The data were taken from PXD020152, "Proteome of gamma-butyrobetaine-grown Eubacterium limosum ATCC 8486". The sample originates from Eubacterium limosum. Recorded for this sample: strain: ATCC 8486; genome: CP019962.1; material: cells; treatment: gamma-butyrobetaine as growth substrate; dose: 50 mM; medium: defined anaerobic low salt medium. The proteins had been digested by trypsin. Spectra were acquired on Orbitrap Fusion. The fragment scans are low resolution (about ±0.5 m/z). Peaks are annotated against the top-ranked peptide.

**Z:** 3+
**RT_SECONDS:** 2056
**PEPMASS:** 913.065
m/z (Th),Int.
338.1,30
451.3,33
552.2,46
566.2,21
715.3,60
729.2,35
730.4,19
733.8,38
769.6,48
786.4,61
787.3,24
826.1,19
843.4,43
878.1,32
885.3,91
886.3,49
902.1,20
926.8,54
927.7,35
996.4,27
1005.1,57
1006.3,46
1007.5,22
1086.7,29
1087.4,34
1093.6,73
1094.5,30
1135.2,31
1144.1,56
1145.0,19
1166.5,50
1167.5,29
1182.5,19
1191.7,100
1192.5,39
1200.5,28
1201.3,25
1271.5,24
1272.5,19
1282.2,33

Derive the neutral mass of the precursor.
With 1.00728 as the proton mass, (m/z − 1.00728) × 3 = 2736.173 Da.

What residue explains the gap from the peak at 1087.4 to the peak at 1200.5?
The separation is 113.1, consistent with leucine or isoleucine (L/I) at residue mass 113.1.

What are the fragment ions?
m/z 338.1: y2
m/z 451.3: y3
m/z 552.2: y4
m/z 566.2: b5
m/z 715.3: y5
m/z 729.2: b6
m/z 733.8: y11 2+
m/z 769.6: y12 2+
m/z 786.4: b15 2+
m/z 826.1: y13 2+
m/z 843.4: y6
m/z 885.3: b8
m/z 886.3: b8 isotope
m/z 926.8: y15 2+
m/z 996.4: y17-NH3 2+ or y17-H2O 2+
m/z 1005.1: y17 2+
m/z 1086.7: y18 2+
m/z 1087.4: b10
m/z 1093.6: b19 2+
m/z 1144.1: b20 2+
m/z 1166.5: y8
m/z 1167.5: y8 isotope
m/z 1182.5: b11-H2O
m/z 1200.5: b11
m/z 1201.3: b11 isotope
m/z 1271.5: b12
m/z 1272.5: b12 isotope
m/z 1282.2: b22 2+

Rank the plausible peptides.
1) SGYEEYGVDSLADNAC[Carbamidomethyl]YQYTLYR (99%)

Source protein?
Glucose-6-phosphate isomerase (pgi, A0AAC9W4A1), residues 230 to 252.

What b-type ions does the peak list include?
b5, b6, b8, b10, b11, b12, b15, b19, b20 and b22.

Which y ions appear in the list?
y2, y3, y4, y5, y6, y8, y11, y12, y13, y15, y17 and y18.